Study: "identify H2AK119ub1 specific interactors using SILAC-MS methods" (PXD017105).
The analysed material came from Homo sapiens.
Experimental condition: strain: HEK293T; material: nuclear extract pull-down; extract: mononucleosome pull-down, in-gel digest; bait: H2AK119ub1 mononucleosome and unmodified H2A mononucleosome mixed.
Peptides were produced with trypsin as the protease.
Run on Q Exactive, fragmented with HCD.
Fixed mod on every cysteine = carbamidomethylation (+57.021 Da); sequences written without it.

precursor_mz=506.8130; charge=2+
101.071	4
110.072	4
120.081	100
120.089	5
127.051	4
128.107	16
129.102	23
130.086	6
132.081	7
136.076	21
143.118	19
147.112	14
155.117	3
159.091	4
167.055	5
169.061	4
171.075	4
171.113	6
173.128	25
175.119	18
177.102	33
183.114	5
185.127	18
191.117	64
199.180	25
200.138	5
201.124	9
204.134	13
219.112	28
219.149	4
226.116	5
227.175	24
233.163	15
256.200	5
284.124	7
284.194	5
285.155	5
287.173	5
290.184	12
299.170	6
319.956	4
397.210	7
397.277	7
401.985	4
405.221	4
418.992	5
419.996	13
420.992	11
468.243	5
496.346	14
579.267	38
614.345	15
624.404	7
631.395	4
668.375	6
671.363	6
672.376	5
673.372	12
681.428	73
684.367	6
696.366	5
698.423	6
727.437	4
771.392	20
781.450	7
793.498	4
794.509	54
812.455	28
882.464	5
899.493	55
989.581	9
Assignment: AFLGQVLVR(+10.01) [confident, 99%]
Formula: C41[13C]6H79N9[15N]4O11
Calculated monoisotopic mass: 1011.6105 Da
Precursor error: +1.0 ppm
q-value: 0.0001
Protein: DNA-3-methyladenine glycosylase (MPG, P29372)
Position in protein: 101-109
Organism: Homo sapiens
Residues the ladder does not order: A1-F2
Assigned peaks: 185.127 is y1 +R(+10.01), 284.194 is y2 +V, 397.277 is y3 +L, 496.346 is y4 +V, 624.404 is y5 +Q, 681.428 is y6 +G, 794.509 is y7 +L, 219.112 is b2 +AF, 191.117 is a2, 285.155 is GQV internal, 299.170 is LGQ internal, 101.071 is imm. Q, 120.081 is imm. F